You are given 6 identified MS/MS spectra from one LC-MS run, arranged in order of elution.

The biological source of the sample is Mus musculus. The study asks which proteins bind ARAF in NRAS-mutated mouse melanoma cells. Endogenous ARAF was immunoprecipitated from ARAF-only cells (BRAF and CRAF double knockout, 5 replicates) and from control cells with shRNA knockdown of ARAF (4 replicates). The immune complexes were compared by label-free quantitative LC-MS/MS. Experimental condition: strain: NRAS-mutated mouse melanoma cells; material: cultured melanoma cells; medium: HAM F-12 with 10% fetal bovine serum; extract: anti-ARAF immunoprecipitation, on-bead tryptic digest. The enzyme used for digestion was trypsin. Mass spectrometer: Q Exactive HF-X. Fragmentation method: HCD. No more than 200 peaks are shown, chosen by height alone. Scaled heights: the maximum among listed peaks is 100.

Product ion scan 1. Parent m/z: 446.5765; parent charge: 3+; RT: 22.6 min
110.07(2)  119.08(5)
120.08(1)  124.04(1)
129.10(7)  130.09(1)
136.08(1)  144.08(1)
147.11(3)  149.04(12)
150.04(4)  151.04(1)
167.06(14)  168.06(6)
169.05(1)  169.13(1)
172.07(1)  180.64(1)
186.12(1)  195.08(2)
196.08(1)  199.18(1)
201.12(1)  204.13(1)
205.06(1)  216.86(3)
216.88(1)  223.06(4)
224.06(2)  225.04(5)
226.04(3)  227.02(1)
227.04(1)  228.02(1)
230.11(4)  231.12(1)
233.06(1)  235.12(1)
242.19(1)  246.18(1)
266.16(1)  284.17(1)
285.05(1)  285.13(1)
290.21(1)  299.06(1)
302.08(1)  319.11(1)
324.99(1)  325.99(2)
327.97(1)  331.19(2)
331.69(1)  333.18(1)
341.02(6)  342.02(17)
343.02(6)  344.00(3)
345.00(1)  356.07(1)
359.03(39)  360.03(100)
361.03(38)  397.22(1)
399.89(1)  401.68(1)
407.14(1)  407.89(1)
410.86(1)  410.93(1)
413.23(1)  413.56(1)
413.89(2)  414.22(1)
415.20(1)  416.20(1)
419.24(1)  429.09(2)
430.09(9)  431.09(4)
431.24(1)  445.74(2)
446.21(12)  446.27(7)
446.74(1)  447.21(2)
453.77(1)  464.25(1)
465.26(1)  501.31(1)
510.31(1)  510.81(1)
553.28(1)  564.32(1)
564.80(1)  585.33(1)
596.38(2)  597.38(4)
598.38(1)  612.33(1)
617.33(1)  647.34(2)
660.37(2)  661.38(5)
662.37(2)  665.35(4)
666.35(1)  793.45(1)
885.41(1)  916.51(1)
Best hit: NGM[+15.9949]ILKPHFHK
Estimated confidence: high, 90%
Modified residues: oxidation on M3 | Cleavages seen: 9 of 10 | Protein match: Large ribosomal subunit protein eL13 (Rpl13, P47963) | Species: Mus musculus | Neutral mass: 1336.708 Da
Fragment annotation: 110.07 imm H, 120.08 imm F, 129.10 y(1)-18, 130.09 y(1)-17, 144.08 a(2), 147.11 y(1), 172.07 b(2), 266.16 y(2)-18, 284.17 y(2), 302.08 b(3)-17, 319.11 b(3), 333.18 y(5)^2+, 397.22 y(6)^2+, 413.23 y(3)-18, 431.24 y(3), 453.77 y(7)^2+, 510.31 y(8)^2+, 510.81 y(8)^2+ isotope, 612.33 y(10)^2+, 665.35 y(5), 666.35 y(5) isotope, 793.45 y(6)

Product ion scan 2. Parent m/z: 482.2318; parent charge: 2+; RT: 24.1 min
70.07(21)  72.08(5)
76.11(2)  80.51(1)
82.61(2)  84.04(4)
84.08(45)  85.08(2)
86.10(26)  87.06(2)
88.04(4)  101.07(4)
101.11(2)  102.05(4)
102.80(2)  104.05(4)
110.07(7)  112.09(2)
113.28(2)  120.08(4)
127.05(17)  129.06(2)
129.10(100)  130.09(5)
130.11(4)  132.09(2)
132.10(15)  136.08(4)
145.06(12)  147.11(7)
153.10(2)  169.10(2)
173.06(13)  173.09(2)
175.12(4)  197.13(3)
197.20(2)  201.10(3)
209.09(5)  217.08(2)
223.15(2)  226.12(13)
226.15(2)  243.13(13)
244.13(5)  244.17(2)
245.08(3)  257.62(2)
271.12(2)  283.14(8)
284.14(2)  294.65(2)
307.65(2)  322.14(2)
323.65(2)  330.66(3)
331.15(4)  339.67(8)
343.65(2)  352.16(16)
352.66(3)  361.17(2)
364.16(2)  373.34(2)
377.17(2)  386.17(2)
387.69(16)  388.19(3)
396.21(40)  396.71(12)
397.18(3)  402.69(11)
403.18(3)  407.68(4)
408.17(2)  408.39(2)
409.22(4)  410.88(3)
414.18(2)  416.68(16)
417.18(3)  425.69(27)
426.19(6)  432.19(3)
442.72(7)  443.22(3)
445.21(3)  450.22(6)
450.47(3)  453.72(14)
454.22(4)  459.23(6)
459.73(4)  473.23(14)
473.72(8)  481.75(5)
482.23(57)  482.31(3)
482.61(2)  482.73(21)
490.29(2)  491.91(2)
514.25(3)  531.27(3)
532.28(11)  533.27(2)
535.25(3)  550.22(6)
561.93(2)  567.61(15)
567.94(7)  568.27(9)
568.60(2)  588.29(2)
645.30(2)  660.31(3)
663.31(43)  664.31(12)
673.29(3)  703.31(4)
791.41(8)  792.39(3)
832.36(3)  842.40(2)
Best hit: GDKMRDEL
Estimated confidence: very high, 99%
Modified residues: none | Cleavages seen: 7 of 7 | Protein match: Serpin H1 (Serpinh1, P19324) | Species: Mus musculus | Neutral mass: 962.449 Da
Fragment annotation: 84.04 imm E-18, 84.08 imm K-17, 85.08 imm K-17 isotope, 86.10 imm L/I, 88.04 imm D, 101.11 imm K, 102.05 imm E, 104.05 imm M, 112.09 imm R-17, 132.10 y(1), 145.06 a(2), 173.06 b(2), 243.13 y(2)-18, 283.14 b(3)-18, 284.14 b(3)-18 isotope, 294.65 b(5)^2+, 323.65 y(5)-17^2+, 343.65 b(6)-17^2+, 352.16 b(6)^2+, 387.69 y(6)-17^2+, 396.21 y(6)^2+, 396.71 y(6)^2+ isotope, 407.68 b(7)-18^2+, 408.17 b(7)-18^2+ isotope, 414.18 b(4)-18, 416.68 b(7)^2+, 417.18 b(7)^2+ isotope, 432.19 b(4), 445.21 y(7)-17^2+, 453.72 y(7)^2+, 454.22 y(7)^2+ isotope, 473.23 parent-18^2+, 473.72 parent-17^2+, 482.23 parent^2+, 482.73 parent^2+ isotope, 531.27 internal DKMR, 532.28 y(4), 588.29 b(5), 645.30 y(5)-18, 663.31 y(5), 664.31 y(5) isotope, 703.31 b(6), 791.41 y(6), 832.36 b(7)

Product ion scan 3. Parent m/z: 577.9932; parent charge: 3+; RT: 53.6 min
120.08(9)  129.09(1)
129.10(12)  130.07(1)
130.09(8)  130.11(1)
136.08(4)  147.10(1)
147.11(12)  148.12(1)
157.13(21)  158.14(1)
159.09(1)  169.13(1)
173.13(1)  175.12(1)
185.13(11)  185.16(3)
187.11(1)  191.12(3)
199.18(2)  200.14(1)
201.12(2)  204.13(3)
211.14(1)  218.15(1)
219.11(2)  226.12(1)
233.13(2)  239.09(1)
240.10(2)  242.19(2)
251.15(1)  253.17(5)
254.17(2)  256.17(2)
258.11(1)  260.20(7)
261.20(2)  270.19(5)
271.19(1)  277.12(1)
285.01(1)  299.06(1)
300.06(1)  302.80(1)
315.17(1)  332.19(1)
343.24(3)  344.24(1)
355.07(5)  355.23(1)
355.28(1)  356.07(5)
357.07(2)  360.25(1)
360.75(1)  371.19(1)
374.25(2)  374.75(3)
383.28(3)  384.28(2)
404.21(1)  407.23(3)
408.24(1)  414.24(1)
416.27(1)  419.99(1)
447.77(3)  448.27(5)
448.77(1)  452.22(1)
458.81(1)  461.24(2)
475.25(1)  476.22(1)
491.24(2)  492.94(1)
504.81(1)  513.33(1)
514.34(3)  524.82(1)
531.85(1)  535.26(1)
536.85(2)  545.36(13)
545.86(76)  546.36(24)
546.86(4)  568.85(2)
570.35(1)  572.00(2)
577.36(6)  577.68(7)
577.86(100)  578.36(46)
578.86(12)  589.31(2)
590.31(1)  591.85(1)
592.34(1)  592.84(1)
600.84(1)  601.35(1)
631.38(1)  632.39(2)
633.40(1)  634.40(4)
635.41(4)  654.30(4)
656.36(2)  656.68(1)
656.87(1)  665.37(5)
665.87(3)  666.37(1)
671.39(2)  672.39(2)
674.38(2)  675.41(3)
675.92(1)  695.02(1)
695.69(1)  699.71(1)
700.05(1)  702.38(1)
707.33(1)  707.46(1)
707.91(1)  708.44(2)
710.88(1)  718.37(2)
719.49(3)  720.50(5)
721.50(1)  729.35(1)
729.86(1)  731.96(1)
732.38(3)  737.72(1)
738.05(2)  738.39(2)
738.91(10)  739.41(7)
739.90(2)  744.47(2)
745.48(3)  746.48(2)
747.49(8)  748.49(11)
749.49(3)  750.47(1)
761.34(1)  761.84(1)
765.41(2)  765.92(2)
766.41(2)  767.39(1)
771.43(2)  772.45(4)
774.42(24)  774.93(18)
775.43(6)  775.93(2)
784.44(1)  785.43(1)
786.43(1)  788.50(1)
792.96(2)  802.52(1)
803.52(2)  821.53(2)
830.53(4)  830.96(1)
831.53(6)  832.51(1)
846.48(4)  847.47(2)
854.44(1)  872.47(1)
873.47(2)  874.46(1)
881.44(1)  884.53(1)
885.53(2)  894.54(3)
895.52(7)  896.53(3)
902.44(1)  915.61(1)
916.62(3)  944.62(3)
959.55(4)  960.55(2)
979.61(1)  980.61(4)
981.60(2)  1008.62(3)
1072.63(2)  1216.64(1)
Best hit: ALAFEQLLKEKEQGK
Estimated confidence: very high, 99%
Modified residues: none | Cleavages seen: 12 of 14 | Protein match: Thyroid hormone receptor interactor 11 (Trip11, B2RY51) | Species: Mus musculus | Neutral mass: 1730.958 Da
Fragment annotation: 120.08 imm F, 129.10 y(1)-18, 130.09 y(1)-17, 130.11 y(1)-18 isotope, 147.11 y(1), 148.12 y(1) isotope, 157.13 a(2), 158.14 a(2) isotope, 185.13 b(2), 187.11 y(2)-17, 204.13 y(2), 256.17 b(3), 315.17 y(3)-17, 332.19 y(3), 355.23 internal QLL, 371.19 internal EQL, 461.24 y(4), 476.22 internal AFEQ, 492.94 y(12)^3+, 591.85 y(10)-18^2+, 592.34 y(10)-17^2+, 592.84 y(10)-17^2+ isotope, 600.84 y(10)^2+, 601.35 y(10)^2+ isotope, 656.36 y(11)-18^2+, 656.87 y(11)-18^2+ isotope, 665.37 y(11)^2+, 665.87 y(11)^2+ isotope, 718.37 y(6), 738.91 y(12)^2+, 739.41 y(12)^2+ isotope, 739.90 y(12)^2+ 2nd isotope, 765.41 y(13)-18^2+, 765.92 y(13)-17^2+, 766.41 y(13)-17^2+ isotope, 774.42 y(13)^2+, 774.93 y(13)^2+ isotope, 775.43 y(13)^2+ 2nd isotope, 775.93 y(13)^2+ 3rd isotope, 846.48 y(7), 959.55 y(8), 960.55 y(8) isotope, 1072.63 y(9)
Apparently also in the isolation window: IRLPPGIM[+15.9949]IK, charge 2, m/z 577.36; its peaks: 260.20 y(2), 270.19 b(2), 383.28 b(3), 407.23 y(3), 634.40 b(6), 747.49 b(7), 884.53 y(8)

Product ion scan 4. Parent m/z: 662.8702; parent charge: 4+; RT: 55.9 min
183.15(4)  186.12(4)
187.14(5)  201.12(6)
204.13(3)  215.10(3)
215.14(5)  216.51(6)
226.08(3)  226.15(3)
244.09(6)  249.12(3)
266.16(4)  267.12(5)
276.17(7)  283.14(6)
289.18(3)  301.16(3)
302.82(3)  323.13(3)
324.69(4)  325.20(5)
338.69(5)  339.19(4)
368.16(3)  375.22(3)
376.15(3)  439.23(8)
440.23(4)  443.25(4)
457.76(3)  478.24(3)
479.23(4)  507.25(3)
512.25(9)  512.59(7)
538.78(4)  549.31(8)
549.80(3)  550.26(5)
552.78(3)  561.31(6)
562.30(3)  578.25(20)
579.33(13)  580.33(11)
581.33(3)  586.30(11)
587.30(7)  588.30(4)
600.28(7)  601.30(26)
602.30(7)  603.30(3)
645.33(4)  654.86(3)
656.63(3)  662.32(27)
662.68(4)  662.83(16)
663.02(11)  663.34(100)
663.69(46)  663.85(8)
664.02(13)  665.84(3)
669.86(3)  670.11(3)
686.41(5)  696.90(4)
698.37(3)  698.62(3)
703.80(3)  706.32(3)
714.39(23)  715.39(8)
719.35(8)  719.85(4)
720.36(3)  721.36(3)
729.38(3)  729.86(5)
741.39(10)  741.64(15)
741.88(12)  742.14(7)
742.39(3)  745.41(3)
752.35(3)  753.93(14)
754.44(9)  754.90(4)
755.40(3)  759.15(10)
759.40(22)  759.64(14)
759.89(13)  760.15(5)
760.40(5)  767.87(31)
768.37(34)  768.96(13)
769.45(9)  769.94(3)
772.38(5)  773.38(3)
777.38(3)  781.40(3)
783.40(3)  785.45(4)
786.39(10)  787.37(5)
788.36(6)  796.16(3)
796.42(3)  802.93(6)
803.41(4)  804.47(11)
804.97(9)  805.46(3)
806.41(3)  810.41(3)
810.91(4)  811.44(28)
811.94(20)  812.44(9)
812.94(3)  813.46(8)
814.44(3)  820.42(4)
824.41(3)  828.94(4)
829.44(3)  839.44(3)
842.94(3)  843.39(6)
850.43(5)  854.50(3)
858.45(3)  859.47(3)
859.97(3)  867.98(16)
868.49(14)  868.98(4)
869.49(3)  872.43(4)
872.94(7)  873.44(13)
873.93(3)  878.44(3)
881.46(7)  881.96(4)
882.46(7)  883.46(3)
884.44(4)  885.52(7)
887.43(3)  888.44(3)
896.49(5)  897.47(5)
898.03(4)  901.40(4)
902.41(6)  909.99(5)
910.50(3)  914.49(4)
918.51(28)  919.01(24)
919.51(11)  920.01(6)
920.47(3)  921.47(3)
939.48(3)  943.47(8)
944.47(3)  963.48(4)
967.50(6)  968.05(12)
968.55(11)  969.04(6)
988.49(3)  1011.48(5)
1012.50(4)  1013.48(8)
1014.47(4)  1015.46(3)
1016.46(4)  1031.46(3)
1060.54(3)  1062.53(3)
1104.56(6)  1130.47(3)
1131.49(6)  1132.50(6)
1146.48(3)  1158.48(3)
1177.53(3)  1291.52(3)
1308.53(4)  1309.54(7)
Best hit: RTATNGLVTLDNTNLQIHRELLR
Estimated confidence: high, 90%
Modified residues: none | Cleavages seen: 7 of 22 | Protein match: HECT domain E3 ubiquitin protein ligase 4 (Hectd4, E9Q2E4) | Species: Mus musculus | Neutral mass: 2647.452 Da
Fragment annotation: 301.16 b(6)^2+, 457.76 b(9)^2+, 601.30 b(6), 602.30 b(6) isotope, 603.30 b(6) 2nd isotope, 696.90 y(11)^2+, 714.39 b(7), 715.39 b(7) isotope, 745.41 y(12)-17^2+, 753.93 y(12)^2+, 796.42 b(8)-17, 802.93 y(13)-17^2+, 811.44 y(13)^2+, 811.94 y(13)^2+ isotope, 812.44 y(13)^2+ 2nd isotope, 812.94 y(13)^2+ 3rd isotope, 813.46 b(8), 859.47 y(14)-17^2+, 867.98 y(14)^2+, 868.49 y(14)^2+ isotope, 896.49 b(9)-18, 897.47 b(9)-17, 909.99 y(15)-17^2+, 914.49 b(9), 918.51 y(15)^2+, 919.01 y(15)^2+ isotope, 919.51 y(15)^2+ 2nd isotope, 920.01 y(15)^2+ 3rd isotope, 968.05 y(16)^2+, 968.55 y(16)^2+ isotope, 969.04 y(16)^2+ 2nd isotope

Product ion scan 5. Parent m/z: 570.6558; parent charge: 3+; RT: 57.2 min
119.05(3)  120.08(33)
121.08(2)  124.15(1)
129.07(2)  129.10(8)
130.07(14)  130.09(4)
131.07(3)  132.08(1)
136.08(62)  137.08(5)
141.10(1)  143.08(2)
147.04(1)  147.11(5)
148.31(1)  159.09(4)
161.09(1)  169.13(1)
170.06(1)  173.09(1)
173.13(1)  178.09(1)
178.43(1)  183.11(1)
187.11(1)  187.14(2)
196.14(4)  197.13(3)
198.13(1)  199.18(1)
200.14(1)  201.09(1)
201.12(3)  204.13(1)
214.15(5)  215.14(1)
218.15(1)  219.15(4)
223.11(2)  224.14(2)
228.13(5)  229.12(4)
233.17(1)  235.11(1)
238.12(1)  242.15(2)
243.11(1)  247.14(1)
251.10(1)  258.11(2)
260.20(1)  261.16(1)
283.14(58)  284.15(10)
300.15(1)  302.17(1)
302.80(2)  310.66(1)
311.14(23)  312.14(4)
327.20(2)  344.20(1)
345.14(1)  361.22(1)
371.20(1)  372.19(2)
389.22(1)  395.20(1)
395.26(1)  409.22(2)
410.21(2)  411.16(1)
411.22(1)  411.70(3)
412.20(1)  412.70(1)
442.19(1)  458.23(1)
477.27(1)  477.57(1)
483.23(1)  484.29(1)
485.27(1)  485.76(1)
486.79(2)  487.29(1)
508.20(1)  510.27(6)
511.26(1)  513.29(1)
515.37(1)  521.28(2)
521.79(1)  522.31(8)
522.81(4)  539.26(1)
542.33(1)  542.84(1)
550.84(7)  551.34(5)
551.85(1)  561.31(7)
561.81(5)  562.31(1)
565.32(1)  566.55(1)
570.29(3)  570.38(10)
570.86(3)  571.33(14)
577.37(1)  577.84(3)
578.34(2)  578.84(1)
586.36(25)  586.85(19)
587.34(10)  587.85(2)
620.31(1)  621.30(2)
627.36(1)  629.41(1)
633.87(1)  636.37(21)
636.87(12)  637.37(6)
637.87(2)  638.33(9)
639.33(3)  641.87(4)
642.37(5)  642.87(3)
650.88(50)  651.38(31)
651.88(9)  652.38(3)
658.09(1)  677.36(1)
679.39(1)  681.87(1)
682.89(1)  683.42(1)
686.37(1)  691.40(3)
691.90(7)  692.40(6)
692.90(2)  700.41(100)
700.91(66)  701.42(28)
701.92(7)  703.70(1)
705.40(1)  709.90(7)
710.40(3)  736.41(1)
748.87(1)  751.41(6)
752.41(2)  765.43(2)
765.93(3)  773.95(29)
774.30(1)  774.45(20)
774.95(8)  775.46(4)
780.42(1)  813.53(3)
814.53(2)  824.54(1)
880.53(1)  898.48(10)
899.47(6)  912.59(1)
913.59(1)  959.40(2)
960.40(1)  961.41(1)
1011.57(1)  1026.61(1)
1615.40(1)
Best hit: YFVEAGAMAVRRVLK
Estimated confidence: very high, 99%
Modified residues: none | Cleavages seen: 8 of 14 | Neutral mass: 1708.946 Da
Fragment annotation: 120.08 imm F, 121.08 imm F isotope, 129.07 internal AG, 129.10 y(1)-18, 130.09 y(1)-17, 136.08 imm Y, 137.08 imm Y isotope, 147.11 y(1), 173.09 internal EA-28, 201.09 internal EA, 201.12 internal VE-28, 219.15 internal FV-28, 229.12 internal VE, 247.14 internal FV, 258.11 internal EAG, 260.20 y(2), 283.14 a(2), 284.15 a(2) isotope, 300.15 internal VEA, 311.14 b(2), 312.14 b(2) isotope, 410.21 b(3), 515.37 y(4), 542.33 y(10)-17^2+, 550.84 y(10)^2+, 551.34 y(10)^2+ isotope, 551.85 y(10)^2+ 2nd isotope, 577.84 y(11)-17^2+, 578.34 y(11)-17^2+ isotope, 578.84 y(11)-17^2+ 2nd isotope, 586.36 y(11)^2+, 641.87 y(12)-18^2+, 642.37 y(12)-17^2+, 642.87 y(12)-17^2+ isotope, 650.88 y(12)^2+, 651.38 y(12)^2+ isotope, 651.88 y(12)^2+ 2nd isotope, 652.38 y(12)^2+ 3rd isotope, 691.40 y(13)-18^2+, 691.90 y(13)-17^2+, 692.40 y(13)-17^2+ isotope, 692.90 y(13)-17^2+ 2nd isotope, 700.41 y(13)^2+, 700.91 y(13)^2+ isotope, 701.42 y(13)^2+ 2nd isotope, 701.92 y(13)^2+ 3rd isotope, 765.43 y(14)-17^2+, 765.93 y(14)-17^2+ isotope, 773.95 y(14)^2+, 774.45 y(14)^2+ isotope, 774.95 y(14)^2+ 2nd isotope, 824.54 y(7)-17
Apparently also in the isolation window: QLFLQTYAR, charge 2, m/z 570.31; its peaks: 242.15 b(2), 389.22 b(3), 409.22 y(3), 510.27 y(4), 638.33 y(5), 751.41 y(6), 898.48 y(7), 1011.57 y(8)

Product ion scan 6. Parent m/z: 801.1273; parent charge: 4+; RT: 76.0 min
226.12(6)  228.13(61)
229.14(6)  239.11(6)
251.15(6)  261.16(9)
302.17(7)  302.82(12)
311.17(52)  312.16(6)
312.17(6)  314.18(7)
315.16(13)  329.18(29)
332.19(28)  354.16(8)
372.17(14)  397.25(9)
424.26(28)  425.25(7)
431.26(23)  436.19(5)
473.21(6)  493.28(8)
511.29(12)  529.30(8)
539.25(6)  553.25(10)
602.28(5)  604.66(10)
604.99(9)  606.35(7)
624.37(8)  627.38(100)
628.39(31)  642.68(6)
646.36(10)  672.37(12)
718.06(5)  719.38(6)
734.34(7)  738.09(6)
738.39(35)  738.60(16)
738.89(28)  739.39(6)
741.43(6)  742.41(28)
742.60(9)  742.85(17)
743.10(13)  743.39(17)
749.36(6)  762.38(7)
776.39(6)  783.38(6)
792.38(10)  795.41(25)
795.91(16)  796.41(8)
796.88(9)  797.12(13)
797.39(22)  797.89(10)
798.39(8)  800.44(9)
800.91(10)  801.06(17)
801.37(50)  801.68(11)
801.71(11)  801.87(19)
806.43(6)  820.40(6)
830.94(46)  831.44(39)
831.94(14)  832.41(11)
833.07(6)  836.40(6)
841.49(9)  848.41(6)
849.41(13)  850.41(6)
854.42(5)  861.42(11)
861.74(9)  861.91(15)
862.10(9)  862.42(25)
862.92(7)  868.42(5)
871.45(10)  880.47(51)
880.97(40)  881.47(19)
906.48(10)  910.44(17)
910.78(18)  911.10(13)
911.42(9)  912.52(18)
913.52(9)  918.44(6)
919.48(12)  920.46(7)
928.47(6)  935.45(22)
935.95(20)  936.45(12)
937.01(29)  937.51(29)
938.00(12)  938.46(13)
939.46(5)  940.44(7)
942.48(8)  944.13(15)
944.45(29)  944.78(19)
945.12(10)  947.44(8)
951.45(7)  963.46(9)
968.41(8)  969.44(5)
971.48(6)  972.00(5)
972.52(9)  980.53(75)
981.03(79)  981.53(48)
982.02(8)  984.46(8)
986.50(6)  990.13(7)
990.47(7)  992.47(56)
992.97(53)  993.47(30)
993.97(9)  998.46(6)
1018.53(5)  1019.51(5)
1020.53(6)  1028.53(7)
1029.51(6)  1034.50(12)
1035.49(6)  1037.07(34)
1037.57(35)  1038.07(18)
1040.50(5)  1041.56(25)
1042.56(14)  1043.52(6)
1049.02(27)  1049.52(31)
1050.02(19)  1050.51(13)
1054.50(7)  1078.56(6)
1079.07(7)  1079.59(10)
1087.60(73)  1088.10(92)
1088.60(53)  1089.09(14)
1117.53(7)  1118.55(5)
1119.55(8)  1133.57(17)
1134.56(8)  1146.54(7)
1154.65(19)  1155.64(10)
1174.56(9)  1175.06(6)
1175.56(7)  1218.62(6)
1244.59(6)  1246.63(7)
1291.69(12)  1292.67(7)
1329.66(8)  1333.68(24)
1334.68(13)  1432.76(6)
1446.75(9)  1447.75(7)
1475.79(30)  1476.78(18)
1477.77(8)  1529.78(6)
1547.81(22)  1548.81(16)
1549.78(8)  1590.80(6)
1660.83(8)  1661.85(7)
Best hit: SFHTFSFGGHLNFEAYVQYREYAGFAR
Estimated confidence: high, 90%
Modified residues: none | Cleavages seen: 12 of 26 | Protein match: A-kinase anchoring protein 17A (Akap17a, A0AAA9WW07) | Species: Mus musculus | Neutral mass: 3200.480 Da
Fragment annotation: 354.16 b(6)^2+, 372.17 b(3), 473.21 b(4), 553.25 b(10)^2+, 602.28 b(5)-18, 742.60 y(25)^4+, 742.85 y(25)^4+ isotope, 743.10 y(25)^4+ 2nd isotope, 783.38 y(20)^3+, 796.88 parent-17^4+, 797.39 y(13)^2+, 797.89 y(13)^2+ isotope, 798.39 y(13)^2+ 2nd isotope, 832.41 y(21)^3+, 861.42 y(22)^3+, 861.91 y(14)^2+, 862.42 y(14)^2+ isotope, 862.92 y(14)^2+ 2nd isotope, 910.44 y(23)^3+, 910.78 y(23)^3+ isotope, 935.45 y(15)^2+, 935.95 y(15)^2+ isotope, 936.45 y(15)^2+ 2nd isotope, 944.13 y(24)^3+, 968.41 b(9), 992.47 y(16)^2+, 992.97 y(16)^2+ isotope, 993.47 y(16)^2+ 2nd isotope, 993.97 y(16)^2+ 3rd isotope, 1040.50 y(17)-17^2+, 1049.02 y(17)^2+, 1049.52 y(17)^2+ isotope, 1050.02 y(17)^2+ 2nd isotope, 1050.51 y(17)^2+ 3rd isotope, 1117.53 y(18)^2+, 1174.56 y(20)^2+, 1175.06 y(20)^2+ isotope, 1175.56 y(20)^2+ 2nd isotope
Apparently also in the isolation window: NITLSLVANPSHLEAVDPVVQGK, charge 3, m/z 801.11; its peaks: 228.13 b(2), 329.18 b(3), 332.19 y(3), 431.26 y(4), 529.30 b(5), 627.38 y(6), 742.41 y(7), 912.52 y(9), 1041.56 y(10), 1154.65 y(11), 1475.79 y(14)